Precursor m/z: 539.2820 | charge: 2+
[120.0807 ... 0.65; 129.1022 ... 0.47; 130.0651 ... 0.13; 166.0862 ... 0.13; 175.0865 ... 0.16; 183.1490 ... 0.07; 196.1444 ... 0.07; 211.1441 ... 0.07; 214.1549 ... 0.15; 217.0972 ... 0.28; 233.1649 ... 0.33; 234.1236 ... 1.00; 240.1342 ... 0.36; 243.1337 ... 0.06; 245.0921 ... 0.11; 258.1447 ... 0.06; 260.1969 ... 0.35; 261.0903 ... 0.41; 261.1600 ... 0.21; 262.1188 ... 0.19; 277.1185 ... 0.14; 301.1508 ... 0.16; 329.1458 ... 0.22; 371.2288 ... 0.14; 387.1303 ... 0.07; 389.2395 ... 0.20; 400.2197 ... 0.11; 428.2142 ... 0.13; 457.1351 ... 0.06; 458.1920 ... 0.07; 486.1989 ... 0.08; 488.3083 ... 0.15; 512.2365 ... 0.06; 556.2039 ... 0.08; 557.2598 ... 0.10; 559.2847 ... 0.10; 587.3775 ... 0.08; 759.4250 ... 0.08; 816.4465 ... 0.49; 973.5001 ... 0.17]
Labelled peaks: 260.1969 y2 +KL; 389.2395 y3 +E; 488.3083 y4 +V; 587.3775 y5 +V; 759.4250 y7 +GD; 816.4465 y8 +G; 262.1188 b2 +NF; 371.2288 y3-H2O; 245.0921 b2-NH3; 234.1236 a2; 240.1342 int. EK-H2O; 258.1447 int. EK; 329.1458 int. GGDV; 120.0807 imm F
Proposed sequence: NFGGDVVEKL
Chance of being right: 99%
Other possibilities: none in contention
PTMs: none | Formula: C48H76N12O16 | Calculated mass: 1076.5502 Da | Share of listed intensity explained: 51% | Cleavages seen: 6 of 9 | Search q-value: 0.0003 | Protein match: Nuclear cap-binding protein subunit 1 (ncbp-1, O01763) | Position in protein: 99-108 | Residues whose order the peaks leave open: N1-F2, G4-D5, K9-L10

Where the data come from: Source species: Caenorhabditis elegans. The sample: strain: syp-4::ha(ie29); gfp::cosa-1(meIs8); genotype: HA-tagged SYP-4, GFP-tagged COSA-1; material: meiotic nuclei from germline; time: young adult (48 hours after L1); medium: peptone-enriched nematode growth medium with E. coli OP50; treatment: bait: anti-HA antibody (SYP-4::HA); extract: anti-HA immunoprecipitation, in-gel digestion. The proteins were cleaved with chymotrypsin.